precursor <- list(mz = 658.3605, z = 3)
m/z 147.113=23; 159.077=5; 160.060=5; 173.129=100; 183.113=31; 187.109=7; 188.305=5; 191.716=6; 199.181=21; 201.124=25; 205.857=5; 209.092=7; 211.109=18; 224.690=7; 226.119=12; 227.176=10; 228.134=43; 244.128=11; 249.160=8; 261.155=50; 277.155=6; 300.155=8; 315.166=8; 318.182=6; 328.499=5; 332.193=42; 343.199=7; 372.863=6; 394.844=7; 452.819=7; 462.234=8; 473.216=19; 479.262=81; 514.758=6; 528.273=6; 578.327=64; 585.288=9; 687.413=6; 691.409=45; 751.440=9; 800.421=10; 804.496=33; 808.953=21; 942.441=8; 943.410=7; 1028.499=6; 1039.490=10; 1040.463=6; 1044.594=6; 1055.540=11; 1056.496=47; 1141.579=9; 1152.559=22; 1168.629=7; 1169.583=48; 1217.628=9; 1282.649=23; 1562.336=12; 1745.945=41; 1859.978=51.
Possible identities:
- LNEDELRDAILLVFANK - 0.99
Molecular formula: C88H145N23O28
Theoretical neutral mass: 1972.0629 Da
Error: -1.7 ppm
Intensity explained: 66%
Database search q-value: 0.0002
Protein match: ADP-ribosylation factor (BJF96_g4826, A0A444S3G1)
Position in protein: 154-170
Protein's organism: Verticillium dahliae
Order not shown by the fragments: E5-A9
Assigned peaks: 147.113 (y1), 261.155 (y2), 332.193 (y3), 479.262 (y4), 578.327 (y5), 691.409 (y6), 804.496 (y7), 751.440 (y13^2), 808.953 (y14^2), 1745.945 (y15), 1859.978 (y16), 228.134 (b2), 1056.496 (b9), 1169.583 (b10), 585.288 (b10^2), 1282.649 (b11), 244.128 (y2-NH3), 315.166 (y3-NH3), 462.234 (y4-NH3), 211.109 (b2-NH3), 1152.559 (b10-NH3), 1028.499 (a9), 1141.579 (a10), 199.181 (int. IL-CO), 227.176 (int. IL), 300.155 (int. DAI), 318.182 (int. VFA)

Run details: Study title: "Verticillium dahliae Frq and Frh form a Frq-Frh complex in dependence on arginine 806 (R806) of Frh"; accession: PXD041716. The sample material stems from Verticillium dahliae JR2. Sample conditions: strain: JR2; material: mycelium; medium: simulated xylem medium; time: 2 days; extract: GFP pull-down eluate. Digest: trypsin. Spectrometer: Q Exactive HF. Processing: isotope clusters collapsed and converted to charge 1; other peaks left as measured.